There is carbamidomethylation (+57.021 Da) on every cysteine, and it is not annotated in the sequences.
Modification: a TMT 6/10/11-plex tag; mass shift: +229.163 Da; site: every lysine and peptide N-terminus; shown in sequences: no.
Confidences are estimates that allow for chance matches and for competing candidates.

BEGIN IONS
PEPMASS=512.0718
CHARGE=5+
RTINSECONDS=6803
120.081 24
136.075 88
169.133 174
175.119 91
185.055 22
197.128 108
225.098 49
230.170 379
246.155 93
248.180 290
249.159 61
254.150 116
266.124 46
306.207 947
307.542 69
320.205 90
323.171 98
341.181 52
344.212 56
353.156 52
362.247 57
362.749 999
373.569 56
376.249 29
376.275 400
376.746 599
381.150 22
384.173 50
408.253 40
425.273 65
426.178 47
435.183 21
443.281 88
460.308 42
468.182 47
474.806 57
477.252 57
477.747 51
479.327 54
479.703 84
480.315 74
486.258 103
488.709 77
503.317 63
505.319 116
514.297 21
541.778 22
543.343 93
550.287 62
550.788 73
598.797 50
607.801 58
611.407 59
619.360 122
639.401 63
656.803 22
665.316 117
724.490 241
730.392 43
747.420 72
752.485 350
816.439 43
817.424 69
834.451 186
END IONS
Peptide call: NVM(+15.99)LLPVGSADDGAHSQNEK
Assignment confidence: highly likely
Formula: C102[13C]8H180N28[15N]2O37S
Share of listed intensity explained: 37%
Bonds covered: 11 of 19
Source protein: Cytosolic non-specific dipeptidase (CNDP2, Q96KP4)
Species: Homo sapiens
Neutral mass: 2555.323 Da
Peak assignments: intact tag at 230.170, internal PVG at 254.150, internal GAH at 266.124, internal PVGS at 341.181, b1 at 344.212, internal HSQ at 353.156, y1 at 376.275, internal DGAH at 381.150, b2-H2O at 425.273, b2 at 443.281, y6-H2O^2 at 477.252, y6-NH3^2 at 477.747, y6^2 at 486.258, y2 at 505.319, y8-NH3^2 at 541.778, y8^2 at 550.287, y8^2 iso1 at 550.788, y9-H2O^2 at 598.797, y9^2 at 607.801, y3 at 619.360, b4-CH4SO at 639.401, y10-NH3^2 at 656.803, y10^2 at 665.316, y4-NH3 at 730.392, y4 at 747.420, b5-CH4SO at 752.485, y5-H2O at 816.439, y5-NH3 at 817.424, y5 at 834.451

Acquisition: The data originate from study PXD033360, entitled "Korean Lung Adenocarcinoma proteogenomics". Organism: Homo sapiens. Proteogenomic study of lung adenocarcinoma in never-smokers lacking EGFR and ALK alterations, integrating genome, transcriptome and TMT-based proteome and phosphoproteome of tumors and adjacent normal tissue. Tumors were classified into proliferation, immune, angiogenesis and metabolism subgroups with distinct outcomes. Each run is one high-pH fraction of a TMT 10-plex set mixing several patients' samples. Recorded for this sample: material: lung tissue; clinical group: never-smoker lung adenocarcinoma without EGFR or ALK alteration; extract: tryptic peptides, high-pH reversed-phase fraction, global proteome; fraction: 24. Digestion of the proteins employed trypsin. Fragment spectra were generated by HCD and measured on Q Exactive.